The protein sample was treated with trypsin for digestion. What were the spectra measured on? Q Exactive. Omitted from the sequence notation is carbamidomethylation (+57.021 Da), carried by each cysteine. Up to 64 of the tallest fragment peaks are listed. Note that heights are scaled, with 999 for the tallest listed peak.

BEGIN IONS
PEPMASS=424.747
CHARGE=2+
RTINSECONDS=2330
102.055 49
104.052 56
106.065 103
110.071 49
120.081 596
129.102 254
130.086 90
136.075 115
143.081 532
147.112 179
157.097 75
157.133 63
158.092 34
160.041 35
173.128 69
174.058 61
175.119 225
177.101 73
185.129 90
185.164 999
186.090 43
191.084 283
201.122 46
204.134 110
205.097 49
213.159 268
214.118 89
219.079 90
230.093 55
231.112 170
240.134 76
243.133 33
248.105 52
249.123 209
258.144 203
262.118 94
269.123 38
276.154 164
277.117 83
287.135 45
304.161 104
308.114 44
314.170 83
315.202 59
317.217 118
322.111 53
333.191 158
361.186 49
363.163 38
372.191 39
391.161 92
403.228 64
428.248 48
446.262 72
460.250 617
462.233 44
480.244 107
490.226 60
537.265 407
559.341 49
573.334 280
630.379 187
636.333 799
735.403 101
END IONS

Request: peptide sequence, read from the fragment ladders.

At charge 2+, a precursor m/z of 424.747 gives a neutral mass of 847.479 Da.

y ions: C-terminus first, starting mass water plus a proton (19.018):
y1 147.112: +128.094 = K
y2 276.154: +129.042 = E
y4 480.244: +204.090 = a mass that would fit F + G
y5 537.265: +57.021 = G
y6 636.333: +99.068 = V
y7 735.403: +99.070 = V
Remainder from the last y ion to MH+: 113.08 = L/I

b-ion series, N-terminus onward, starting at 1.007 (a proton):
b2 213.159: +212.152 = a mass that would fit L/I + V
b? 573.334: +360.175 = residues not identified by this step
Delta (MH+ - H2O - last b): 257.14 = a mass that would fit E + K, or R + T

Together the steps give LVVG[204.090 Da]EK, with each open stretch written as its mass. Read L as L or I.

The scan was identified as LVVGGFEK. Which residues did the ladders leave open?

204.090: GF, 204.090 by calculation
Total: 847.480 Da calculated, 847.479 Da from the precursor.

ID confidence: 0.99
Peak identities:
E immonium	102.055
F immonium	120.081
y1-H2O	129.102
y1-NH3	130.086
y1	147.112
VG internal	157.097
GF-CO internal	177.101
a2	185.164
GF internal	205.097
b2	213.159
VGG internal	214.118
FE-CO internal	249.123
y2-H2O	258.144
GGF internal	262.118
y2	276.154
FE internal	277.117
VGGF internal	361.186
GGFE internal	391.161
y4-H2O	462.233
y4	480.244
y5	537.265
b6	573.334
y6	636.333
y7	735.403